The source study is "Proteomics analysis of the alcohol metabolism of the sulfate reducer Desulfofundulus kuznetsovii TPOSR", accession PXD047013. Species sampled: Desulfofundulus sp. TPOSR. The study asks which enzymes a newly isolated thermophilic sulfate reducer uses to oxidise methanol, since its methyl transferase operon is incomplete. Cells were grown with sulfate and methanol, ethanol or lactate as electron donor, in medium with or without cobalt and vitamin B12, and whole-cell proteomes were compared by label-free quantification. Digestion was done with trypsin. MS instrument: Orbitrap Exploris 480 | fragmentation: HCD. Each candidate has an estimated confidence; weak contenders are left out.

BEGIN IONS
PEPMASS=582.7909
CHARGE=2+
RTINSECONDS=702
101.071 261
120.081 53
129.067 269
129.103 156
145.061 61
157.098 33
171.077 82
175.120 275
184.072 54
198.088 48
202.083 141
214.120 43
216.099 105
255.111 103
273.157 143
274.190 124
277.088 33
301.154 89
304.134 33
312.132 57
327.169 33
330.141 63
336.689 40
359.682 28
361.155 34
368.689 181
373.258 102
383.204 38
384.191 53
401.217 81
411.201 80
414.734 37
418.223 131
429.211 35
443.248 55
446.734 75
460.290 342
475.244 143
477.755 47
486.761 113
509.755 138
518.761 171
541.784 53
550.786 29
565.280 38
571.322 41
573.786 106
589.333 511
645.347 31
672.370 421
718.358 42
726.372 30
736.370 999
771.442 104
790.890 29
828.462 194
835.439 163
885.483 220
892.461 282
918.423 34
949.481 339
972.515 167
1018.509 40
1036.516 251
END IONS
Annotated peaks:
| m/z | ion |
|---|---|
| 175.120 | y1 +R |
| 274.190 | y2 +V |
| 373.258 | y3 +V |
| 460.290 | y4 +S |
| 589.333 | y5 +E |
| 736.370 | y6 +M[Oxidation] |
| 368.689 | y6(2+) |
| 835.439 | y7 +V |
| 418.223 | y7(2+) |
| 892.461 | y8 +G |
| 446.734 | y8(2+) |
| 949.481 | y9 +G |
| 475.244 | y9(2+) |
| 1036.516 | y10 +S |
| 518.761 | y10(2+) |
| 129.067 | b2 +GA |
| 216.099 | b3 +S |
| 330.141 | b5 +GG |
| 429.211 | b6 +V |
| 571.322 | y5-H2O |
| 672.370 | y6-CH4SO |
| 718.358 | y6-H2O |
| 336.689 | y6-CH4SO(2+) |
| 359.682 | y6-H2O(2+) |
| 771.442 | y7-CH4SO |
| 828.462 | y8-CH4SO |
| 414.734 | y8-CH4SO(2+) |
| 885.483 | y9-CH4SO |
| 443.248 | y9-CH4SO(2+) |
| 972.515 | y10-CH4SO |
| 1018.509 | y10-H2O |
| 486.761 | y10-CH4SO(2+) |
| 509.755 | y10-H2O(2+) |
| 198.088 | b3-H2O |
| 255.111 | b4-H2O |
| 312.132 | b5-H2O |
| 411.201 | b6-H2O |
| 101.071 | a2 |
| 401.217 | a6 |
| 573.786 | p-H2O(2+) |
| 129.103 | int(GV-CO) |
| 145.061 | int(SG) |
| 157.098 | int(GV) |
| 184.072 | int(SGG-H2O) |
| 202.083 | int(SGG) |
| 214.120 | int(GGV) |
| 277.088 | int(M[Oxidation]E) |
| 301.154 | int(SGGV) |
| 304.134 | int(GVM[Oxidation]) |
| 361.155 | int(GGVM[Oxidation]) |
Assignment: GASGGVM[Oxidation]ESVVR (confidence 0.99)
Backbone bonds with an ion: 10 of 11; Peptide ends: one end was not made by the enzyme; Stretches of unproven order: G1-A2